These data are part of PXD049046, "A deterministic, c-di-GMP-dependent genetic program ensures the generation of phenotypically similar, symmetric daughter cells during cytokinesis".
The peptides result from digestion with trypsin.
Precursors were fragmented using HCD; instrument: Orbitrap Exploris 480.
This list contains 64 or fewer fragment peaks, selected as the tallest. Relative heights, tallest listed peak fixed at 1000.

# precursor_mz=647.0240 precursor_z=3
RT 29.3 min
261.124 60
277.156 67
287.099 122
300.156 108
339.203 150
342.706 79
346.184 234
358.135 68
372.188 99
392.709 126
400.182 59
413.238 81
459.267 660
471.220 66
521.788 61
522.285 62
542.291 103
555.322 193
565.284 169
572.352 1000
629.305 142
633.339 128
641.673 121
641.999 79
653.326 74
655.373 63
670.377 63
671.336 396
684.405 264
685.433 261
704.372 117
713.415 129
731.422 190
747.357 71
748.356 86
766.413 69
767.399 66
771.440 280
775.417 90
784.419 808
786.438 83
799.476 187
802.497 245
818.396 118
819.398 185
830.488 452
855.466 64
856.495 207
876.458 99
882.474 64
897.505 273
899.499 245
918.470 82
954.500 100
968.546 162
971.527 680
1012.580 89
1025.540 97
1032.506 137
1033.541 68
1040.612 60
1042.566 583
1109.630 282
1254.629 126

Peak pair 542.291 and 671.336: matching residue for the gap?
Subtraction gives 129.045, which matches the residue mass of glutamate (E) (129.043).

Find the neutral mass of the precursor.
Multiplying (m/z − 1.00728) by 3 gives a neutral mass of 1938.050 Da.

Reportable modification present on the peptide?
Affirmative: deamidation on N10.

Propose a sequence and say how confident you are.
NKEGLELLAN[Deamidated]GNIILNGR (0.99)

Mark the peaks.
int. N[Deamidated]GN 287.099
int. EGL 300.156
y3 346.184
int. AN[Deamidated]GN 358.135
b3 372.188
b7 2+ 392.709
int. N[Deamidated]GNI 400.182
int. GLEL 413.238
y4 459.267
y10 2+ 521.788
y10 2+ 13C 522.285
b5 542.291
y5-NH3 555.322
y5 572.352
b6-H2O 653.326
b6 671.336
y6 685.433
b7-H2O 766.413
b7-NH3 767.399
b7 784.419
y7 799.476
y8 856.495
b8 897.505
y9-NH3 954.500
b9 968.546
y9 971.527
y10-NH3 1025.540
y10 1042.566
b12 1254.629

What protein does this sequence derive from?
Glu/Leu/Phe/Val dehydrogenase (HNV28_08255, A0A7Y4IFH3), residues 84 to 101 (other genes whose proteins hold it: 1).

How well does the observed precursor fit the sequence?
The theoretical m/z is 647.0251, which gives an error of -1.7 ppm.

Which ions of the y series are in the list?
y3, y4, y5, y6, y7, y8, y9 and y10.